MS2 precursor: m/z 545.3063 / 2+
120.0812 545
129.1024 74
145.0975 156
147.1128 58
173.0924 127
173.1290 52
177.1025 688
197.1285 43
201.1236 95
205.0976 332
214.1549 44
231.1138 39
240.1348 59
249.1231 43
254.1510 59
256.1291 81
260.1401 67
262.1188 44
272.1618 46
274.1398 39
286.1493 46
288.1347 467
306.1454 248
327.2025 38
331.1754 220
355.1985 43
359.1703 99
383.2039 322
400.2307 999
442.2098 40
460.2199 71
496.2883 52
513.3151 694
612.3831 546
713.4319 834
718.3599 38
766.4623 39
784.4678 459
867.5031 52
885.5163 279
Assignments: 120.0812 [immonium F]; 145.0975 [internal TA-CO]; 173.0924 [internal TA]; 173.1290 [internal TV-CO]; 177.1025 [a2]; 201.1236 [internal TV]; 205.0976 [b2]; 231.1138 [internal FT-H2O]; 249.1231 [internal FT]; 254.1510 [internal ATV-H2O]; 256.1291 [internal TAT-H2O]; 272.1618 [internal ATV]; 274.1398 [internal TAT]; 286.1493 [y2-NH3]; 288.1347 [b3-H2O]; 306.1454 [b3]; 359.1703 [b4-H2O]; 383.2039 [y3-NH3]; 400.2307 [y3]; 460.2199 [b5-H2O]; 496.2883 [y4-NH3]; 513.3151 [y4]; 612.3831 [y5]; 713.4319 [y6]; 766.4623 [y7-H2O]; 784.4678 [y7]; 867.5031 [y8-H2O]; 885.5163 [y8]
Candidate: GFTATVIPNR(me) (fairly high)
Modifications: methylation on R10
Calculated monoisotopic mass: 1088.5978 Da
Backbone bonds with an ion: 6 of 9
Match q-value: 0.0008
Source protein: DNA-directed RNA polymerase subunit beta (rpoB, P37870)
Protein positions: 157-166

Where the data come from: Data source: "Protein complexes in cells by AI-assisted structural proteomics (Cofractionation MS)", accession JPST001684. Species sampled: Bacillus subtilis subsp. subtilis str. 168. The sample: strain: 168. The proteins underwent trypsin digestion. Data were collected on Q Exactive.